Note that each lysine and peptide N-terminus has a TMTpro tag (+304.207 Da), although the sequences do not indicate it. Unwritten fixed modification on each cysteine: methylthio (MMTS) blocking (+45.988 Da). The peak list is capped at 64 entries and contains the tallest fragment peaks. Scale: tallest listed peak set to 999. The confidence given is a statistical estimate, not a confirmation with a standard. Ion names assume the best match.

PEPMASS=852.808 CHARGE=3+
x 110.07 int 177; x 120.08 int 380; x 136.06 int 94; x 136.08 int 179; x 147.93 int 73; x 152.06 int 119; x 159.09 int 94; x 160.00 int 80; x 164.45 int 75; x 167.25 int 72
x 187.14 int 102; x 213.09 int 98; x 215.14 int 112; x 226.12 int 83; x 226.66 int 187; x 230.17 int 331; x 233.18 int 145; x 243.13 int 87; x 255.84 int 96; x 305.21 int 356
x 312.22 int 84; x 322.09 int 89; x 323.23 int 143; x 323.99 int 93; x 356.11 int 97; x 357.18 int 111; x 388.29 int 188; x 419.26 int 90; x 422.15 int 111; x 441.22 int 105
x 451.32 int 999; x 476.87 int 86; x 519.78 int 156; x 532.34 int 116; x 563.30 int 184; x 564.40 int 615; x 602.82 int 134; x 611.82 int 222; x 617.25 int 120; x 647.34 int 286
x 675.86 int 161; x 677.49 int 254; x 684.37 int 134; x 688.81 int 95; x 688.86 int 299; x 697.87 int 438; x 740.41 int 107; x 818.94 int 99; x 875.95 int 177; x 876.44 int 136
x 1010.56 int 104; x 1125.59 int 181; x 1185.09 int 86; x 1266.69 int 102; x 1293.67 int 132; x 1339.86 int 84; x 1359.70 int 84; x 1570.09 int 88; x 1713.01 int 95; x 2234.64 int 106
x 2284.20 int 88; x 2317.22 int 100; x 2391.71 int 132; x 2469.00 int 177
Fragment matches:
451.32 y1
564.40 y2
677.49 y3
519.78 b6++
1125.59 b7
563.30 b7++
611.82 b8++
1293.67 b9
647.34 b9++
697.87 b10++
818.94 b12++
875.95 b13++
602.82 b8-H2O++
688.86 b10-H2O++
187.14 internal-TI-CO
215.14 internal-TI
243.13 internal-IE
357.18 internal-IEN
120.08 immonium F
305.21 intact tag
Proposed peptide: DRDVTFSPATIENELIK
Posterior probability: 99%
Other possibilities: none close
Intensity explained: 51%; Cleavages seen: 10 of 16; From protein: Mesencephalic astrocyte-derived neurotrophic factor (MANF, P55145); Protein positions: 46-62; Observed mass: 2555.402 Da

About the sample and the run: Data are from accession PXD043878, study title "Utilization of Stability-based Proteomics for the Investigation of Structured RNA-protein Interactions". The sample was obtained from Homo sapiens. Recorded for this sample: strain: LNCaP; material: nuclear lysate. The proteins had been digested by trypsin. Instrument and fragmentation method: Orbitrap Exploris 480, HCD.